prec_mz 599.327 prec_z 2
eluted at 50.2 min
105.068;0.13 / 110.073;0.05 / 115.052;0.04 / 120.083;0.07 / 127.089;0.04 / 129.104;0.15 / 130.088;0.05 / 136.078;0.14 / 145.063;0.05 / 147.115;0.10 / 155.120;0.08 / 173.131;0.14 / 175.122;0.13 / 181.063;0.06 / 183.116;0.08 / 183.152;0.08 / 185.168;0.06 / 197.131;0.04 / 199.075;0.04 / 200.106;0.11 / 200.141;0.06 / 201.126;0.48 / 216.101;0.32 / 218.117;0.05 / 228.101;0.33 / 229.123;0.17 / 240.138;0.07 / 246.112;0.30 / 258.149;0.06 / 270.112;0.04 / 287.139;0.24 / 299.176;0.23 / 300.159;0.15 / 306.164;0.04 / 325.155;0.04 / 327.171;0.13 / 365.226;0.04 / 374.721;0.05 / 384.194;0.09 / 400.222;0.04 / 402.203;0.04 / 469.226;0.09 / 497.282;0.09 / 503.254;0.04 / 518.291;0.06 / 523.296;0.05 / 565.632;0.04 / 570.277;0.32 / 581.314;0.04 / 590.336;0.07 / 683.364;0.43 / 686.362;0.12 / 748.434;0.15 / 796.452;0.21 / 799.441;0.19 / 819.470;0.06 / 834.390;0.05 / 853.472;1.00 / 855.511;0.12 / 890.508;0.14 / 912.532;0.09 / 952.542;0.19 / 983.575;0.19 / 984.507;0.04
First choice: SGTVGLITYMR
Certainty: firm, 99%
Formula: C52H88N14O16S | Share of listed intensity explained: 54% | Bonds covered: 9 of 10 | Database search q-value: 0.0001 | From protein: DNA topoisomerase 1 (topA, A0A1D2KVS2) | Residues: 290-300 | Organism: Brochothrix thermosphacta
Fragment matches: {"imm. Y": 136.078, "b2": 145.063, "internal TV-CO": 173.131, "y1": 175.122, "internal TV-H2O": 183.116, "internal TV": 201.126, "a3": 218.117, "b3-H2O": 228.101, "internal GTV-H2O": 240.138, "b3": 246.112, "internal GTV": 258.149, "y2": 306.164, "b4-H2O": 327.171, "b5-H2O": 384.194, "b5": 402.203, "y3": 469.226, "b6-H2O": 497.282, "y9-H2O++": 518.291, "y4": 570.277, "y5": 683.364, "y6": 796.452, "y7": 853.472, "y8": 952.542}
Probable co-eluting peptide: SQAILYSAFAK (2+), giving y1 147.115, b2 216.101, b3 287.139, y3 365.226, b4 400.222, y5 523.296, y6 686.362, y7 799.441, y8 912.532, y9 983.575

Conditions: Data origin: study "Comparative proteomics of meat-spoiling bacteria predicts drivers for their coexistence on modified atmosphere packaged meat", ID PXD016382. Conditions of this sample: material: bacterial cells; medium: meat simulation medium; time: exponential growth phase. Enzyme: trypsin. Instrument: Q Exactive HF-X (fragmentation by HCD).